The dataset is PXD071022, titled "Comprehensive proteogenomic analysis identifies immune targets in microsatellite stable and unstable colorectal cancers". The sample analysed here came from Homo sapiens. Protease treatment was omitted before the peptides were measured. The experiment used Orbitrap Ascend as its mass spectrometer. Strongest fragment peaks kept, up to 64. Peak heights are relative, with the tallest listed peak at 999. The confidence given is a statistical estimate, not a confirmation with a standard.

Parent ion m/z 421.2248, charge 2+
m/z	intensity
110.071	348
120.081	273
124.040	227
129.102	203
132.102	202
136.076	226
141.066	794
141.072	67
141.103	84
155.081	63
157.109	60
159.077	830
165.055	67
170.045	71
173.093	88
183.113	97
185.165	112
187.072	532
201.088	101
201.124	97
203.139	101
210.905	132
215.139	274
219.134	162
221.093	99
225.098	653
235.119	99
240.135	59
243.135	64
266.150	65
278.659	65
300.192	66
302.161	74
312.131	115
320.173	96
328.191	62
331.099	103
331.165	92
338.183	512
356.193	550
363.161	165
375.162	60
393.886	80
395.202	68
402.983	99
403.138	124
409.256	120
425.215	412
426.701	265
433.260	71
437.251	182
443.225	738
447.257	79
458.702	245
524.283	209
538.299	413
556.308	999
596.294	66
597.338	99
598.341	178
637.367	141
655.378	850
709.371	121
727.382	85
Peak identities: y1 +L (132.102), y2 +S (219.134), y3 +H (356.193), y4 +S (443.225), y5 +L (556.308), y5++ (278.659), y6 +V (655.378), y6++ (328.191), b2 +GE (187.072), y2-H2O (201.124), y3-H2O (338.183), y4-H2O (425.215), y5-H2O (538.299), y6-H2O (637.367), a2 (159.077), internal-SH (225.098), internal-VLS (300.192), internal-SHS (312.131), internal-VLSH (437.251), imm H (110.071)
Peptide: GEVLSHSL
Estimated probability: 0.99
Modified residues: none
Elemental formula: C36H60N10O13
Theoretical neutral mass: 840.4341 Da